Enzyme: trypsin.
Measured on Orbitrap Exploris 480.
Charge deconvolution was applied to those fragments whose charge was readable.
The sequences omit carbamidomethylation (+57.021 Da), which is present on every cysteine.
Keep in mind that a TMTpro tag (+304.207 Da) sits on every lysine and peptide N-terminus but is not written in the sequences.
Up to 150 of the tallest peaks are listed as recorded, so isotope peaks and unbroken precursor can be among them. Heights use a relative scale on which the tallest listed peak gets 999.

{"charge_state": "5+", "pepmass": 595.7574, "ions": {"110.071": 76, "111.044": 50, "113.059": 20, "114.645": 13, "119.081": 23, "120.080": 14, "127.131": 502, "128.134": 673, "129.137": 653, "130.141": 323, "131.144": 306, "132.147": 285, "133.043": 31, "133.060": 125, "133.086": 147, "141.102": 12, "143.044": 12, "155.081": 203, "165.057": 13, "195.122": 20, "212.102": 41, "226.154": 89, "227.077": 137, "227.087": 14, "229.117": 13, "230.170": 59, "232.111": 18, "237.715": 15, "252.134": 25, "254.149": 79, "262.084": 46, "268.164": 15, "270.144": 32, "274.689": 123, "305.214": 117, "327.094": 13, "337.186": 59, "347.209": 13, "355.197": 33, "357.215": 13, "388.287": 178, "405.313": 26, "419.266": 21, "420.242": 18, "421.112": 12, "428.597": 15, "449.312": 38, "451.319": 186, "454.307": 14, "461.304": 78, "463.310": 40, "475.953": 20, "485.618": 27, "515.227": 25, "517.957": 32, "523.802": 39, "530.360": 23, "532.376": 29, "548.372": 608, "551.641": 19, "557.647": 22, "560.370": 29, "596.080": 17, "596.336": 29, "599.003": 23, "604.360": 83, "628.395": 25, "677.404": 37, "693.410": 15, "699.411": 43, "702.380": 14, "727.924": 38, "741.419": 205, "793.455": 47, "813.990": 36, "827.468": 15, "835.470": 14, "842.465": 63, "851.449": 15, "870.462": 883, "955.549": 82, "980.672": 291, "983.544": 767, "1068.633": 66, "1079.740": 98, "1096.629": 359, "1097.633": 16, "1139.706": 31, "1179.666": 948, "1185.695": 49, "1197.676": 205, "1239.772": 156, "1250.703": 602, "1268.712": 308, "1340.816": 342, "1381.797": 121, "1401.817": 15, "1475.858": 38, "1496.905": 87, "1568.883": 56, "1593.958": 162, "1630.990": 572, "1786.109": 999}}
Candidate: DLAHELITAIPGVTCVKPK
Probability: 0.99
Mods: only the fixed ones; Monoisotopic mass: 2973.7507 Da; Precursor mass error: -0.0 ppm; Bonds covered: 16 of 18; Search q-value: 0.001; Measured neutral mass: 2973.751 Da; Order not shown by the fragments: L2-A3, G12-V13
Peak assignments:
H immonium 110.071
reporter 127.131
reporter 128.134
reporter 129.137
reporter 130.141
reporter 131.144
reporter 132.147
C(cam) immonium 133.043
int. PG 155.081
int. PGV 254.149
int. TC 262.084
int. IPG 268.164
y(2) 2+ 274.689
whole tag 305.214
int. PGVT 355.197
b(1) 420.242
y(1) 451.319
int. PGVTC 515.227
y(2)-H2O 530.360
int. VK 532.376
y(2) 548.372
b(3) 604.360
b(4) 741.419
int. TCVK 793.455
a(5) 842.465
b(5) 870.462
a(6) 955.549
y(3) 980.672
b(6) 983.544
a(7) 1068.633
y(4) 1079.740
b(7) 1096.629
b(7) iso1 1097.633
b(8)-H2O 1179.666
b(8) 1197.676
y(5) 1239.772
b(9)-H2O 1250.703
b(9) 1268.712
y(6) 1340.816
b(10) 1381.797
y(8) 1496.905
y(9) 1593.958